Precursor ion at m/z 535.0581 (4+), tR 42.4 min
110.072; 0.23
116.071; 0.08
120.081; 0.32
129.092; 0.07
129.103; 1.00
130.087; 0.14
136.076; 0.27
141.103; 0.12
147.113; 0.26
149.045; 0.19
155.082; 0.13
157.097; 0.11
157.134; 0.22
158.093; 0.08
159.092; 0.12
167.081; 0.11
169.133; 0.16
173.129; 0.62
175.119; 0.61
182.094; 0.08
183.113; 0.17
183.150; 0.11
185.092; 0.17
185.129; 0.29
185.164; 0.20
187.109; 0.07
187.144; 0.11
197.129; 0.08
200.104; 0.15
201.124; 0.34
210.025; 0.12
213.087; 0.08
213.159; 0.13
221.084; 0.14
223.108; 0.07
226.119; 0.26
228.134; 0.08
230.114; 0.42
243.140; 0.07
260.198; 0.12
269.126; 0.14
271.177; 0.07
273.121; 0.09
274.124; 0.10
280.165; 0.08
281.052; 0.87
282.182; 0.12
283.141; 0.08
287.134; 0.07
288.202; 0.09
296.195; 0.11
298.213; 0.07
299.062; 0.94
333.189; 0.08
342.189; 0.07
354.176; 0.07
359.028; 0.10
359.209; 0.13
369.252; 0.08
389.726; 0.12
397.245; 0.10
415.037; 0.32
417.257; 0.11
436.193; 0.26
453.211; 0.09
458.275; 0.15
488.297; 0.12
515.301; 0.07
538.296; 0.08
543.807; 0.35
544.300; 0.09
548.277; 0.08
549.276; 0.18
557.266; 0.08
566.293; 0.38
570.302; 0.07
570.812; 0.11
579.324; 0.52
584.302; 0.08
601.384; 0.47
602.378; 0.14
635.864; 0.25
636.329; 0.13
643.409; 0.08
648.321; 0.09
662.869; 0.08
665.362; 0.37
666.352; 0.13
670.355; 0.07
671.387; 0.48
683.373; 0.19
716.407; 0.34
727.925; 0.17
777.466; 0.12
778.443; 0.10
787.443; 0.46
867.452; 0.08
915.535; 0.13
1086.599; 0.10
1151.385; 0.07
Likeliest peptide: QASPSIVIALAGNKADLANKR, almost certain, 99%
Formula: C92H161N29O29; Theoretical neutral mass: 2136.2015 Da; From protein: Ras-related protein Rab-5B (RAB5B, P61020); Neutral mass: 2136.203 Da; Stretches of unproven order: Q1-A2, P4-I6, N19-K20
Annotation: 158.093 [y_1-NH3+] | 175.119 [y_1+] | 182.094 [b_2-H2O+] | 200.104 [b_2+] | 269.126 [b_3-H2O+] | 287.134 [b_3+] | 298.213 [int IAL] | 369.252 [int IALA] | 397.245 [int PSIV] | 417.257 [y_3+] | 453.211 [b_5-H2O+] | 458.275 [y_8++] | 488.297 [y_4+] | 515.301 [y_9++] | 543.807 [y_10++] | 566.293 [b_6-H2O+] | 570.812 [y_11-NH3++] | 579.324 [y_11++] | 584.302 [b_6+] | 601.384 [y_5+] | 635.864 [y_12++] | 662.869 [y_13-NH3++] | 665.362 [b_7-H2O+] | 666.352 [b_7-NH3+] | 671.387 [y_13++] | 683.373 [b_7+] | 716.407 [y_6+] | 727.925 [y_14++] | 777.466 [y_15++] | 778.443 [b_8-H2O+] | 787.443 [y_7+] | 915.535 [y_8+] | 1086.599 [y_10+]

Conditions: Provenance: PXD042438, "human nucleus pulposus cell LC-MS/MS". In terms of species, the sample is from Homo sapiens. Human nucleus pulposus cells were used to immunoprecipitate endogenous TFEB in order to identify TFEB-binding proteins and check TFEB lysine methylation status in the context of intervertebral disc degeneration. The single deposited run is a processed search result of the TFEB co-immunoprecipitate. The protease used was trypsin. Acquisition details: instrument Q Exactive, fragmentation HCD.